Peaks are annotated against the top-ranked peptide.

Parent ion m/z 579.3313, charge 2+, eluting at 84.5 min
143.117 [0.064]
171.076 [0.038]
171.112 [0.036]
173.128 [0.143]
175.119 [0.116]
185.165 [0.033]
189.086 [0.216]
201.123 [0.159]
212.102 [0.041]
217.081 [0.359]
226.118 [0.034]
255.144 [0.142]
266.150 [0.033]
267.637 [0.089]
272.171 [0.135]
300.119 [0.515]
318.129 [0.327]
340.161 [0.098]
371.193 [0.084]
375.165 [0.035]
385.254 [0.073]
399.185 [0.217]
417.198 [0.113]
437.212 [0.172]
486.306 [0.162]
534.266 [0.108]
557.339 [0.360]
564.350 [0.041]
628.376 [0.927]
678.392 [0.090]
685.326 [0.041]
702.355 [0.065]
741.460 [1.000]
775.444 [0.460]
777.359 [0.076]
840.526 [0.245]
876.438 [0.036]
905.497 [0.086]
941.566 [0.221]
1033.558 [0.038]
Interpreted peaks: 173.128 internal TV-28 | 175.119 y1 | 189.086 a2 | 201.123 internal TV | 217.081 b2 | 255.144 y2-17 | 272.171 y2 | 300.119 b3-18 | 318.129 b3 | 385.254 y3 | 399.185 b4-18 | 417.198 b4 | 486.306 y4 | 557.339 y5 | 628.376 y6 | 741.460 y7 | 840.526 y8
Proposed peptides:
  SETVIAATLPR: near certain
Molecular formula: C50H88N14O17
Theoretical neutral mass: 1156.6452 Da
Backbone bonds with an ion: 9 of 10
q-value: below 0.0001
Organism: Bdellovibrio bacteriovorus
Order not fixed by the main ion series: S1-E2

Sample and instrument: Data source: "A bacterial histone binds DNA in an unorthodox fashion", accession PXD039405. Recorded for this sample: organism: Bdellovibrio bacteriovorus; material: cells; extract: whole cell extract; method: Q Exactive, HCD, 120 min gradient. Proteins were cut into peptides with trypsin. Fragmentation by HCD.